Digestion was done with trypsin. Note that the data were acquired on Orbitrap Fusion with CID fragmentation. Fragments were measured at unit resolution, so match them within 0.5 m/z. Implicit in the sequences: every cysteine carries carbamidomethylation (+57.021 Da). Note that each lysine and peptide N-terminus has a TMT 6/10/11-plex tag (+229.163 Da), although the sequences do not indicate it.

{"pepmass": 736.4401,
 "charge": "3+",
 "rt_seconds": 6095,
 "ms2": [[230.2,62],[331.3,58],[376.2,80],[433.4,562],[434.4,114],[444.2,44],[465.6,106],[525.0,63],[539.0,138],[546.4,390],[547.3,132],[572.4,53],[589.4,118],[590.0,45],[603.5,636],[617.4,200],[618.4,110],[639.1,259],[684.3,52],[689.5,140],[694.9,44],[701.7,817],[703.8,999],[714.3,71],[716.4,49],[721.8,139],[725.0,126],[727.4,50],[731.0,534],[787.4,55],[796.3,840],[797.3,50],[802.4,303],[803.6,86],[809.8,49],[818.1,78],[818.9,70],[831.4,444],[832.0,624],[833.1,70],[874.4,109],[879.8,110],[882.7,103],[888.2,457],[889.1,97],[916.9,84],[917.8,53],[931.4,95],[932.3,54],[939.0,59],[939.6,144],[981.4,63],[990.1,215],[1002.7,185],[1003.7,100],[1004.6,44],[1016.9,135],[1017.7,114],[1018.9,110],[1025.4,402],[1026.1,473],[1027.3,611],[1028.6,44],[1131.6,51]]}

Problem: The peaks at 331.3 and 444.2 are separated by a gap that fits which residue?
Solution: A gap of 112.9 fits leucine or isoleucine (L/I), residue mass 113.1.

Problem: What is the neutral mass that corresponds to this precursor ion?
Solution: M = (m/z − 1.00728) × 3 = 2206.298 Da.

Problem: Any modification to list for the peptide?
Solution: No modifications to list.

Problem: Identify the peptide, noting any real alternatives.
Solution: {"TIQKFEAEANAIGK": "99%"}

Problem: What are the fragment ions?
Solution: 376.2 y1 +K | 433.4 y2 +G | 546.4 y3 +I | 617.4 y4 +A | 802.4 y6 +AN | 931.4 y7 +E | 1002.7 y8 +A | 1131.6 y9 +E | 882.7 y12++ +QKF | 939.0 y13++ +I | 331.3 b1 +T | 444.2 b2 +I | 572.4 b3 +Q | 465.6 b4++ +K | 539.0 b5++ +F | 603.5 b6++ +E | 639.1 b7++ +A | 703.8 b8++ +E | 796.3 b10++ +AN | 831.4 b11++ +A | 888.2 b12++ +I | 916.9 b13++ +G | 714.3 y5-NH3 | 434.4 y2 iso1 | 547.3 y3 iso1 | 803.6 y6 iso1 | 932.3 y7 iso1 | 1003.7 y8 iso1

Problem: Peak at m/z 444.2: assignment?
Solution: At m/z 444.2: b2, corresponding to the first 2 residues (TI), charge 1+.

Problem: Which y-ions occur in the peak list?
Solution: y1, y2, y3, y4, y6, y7, y8, y9, y12 and y13.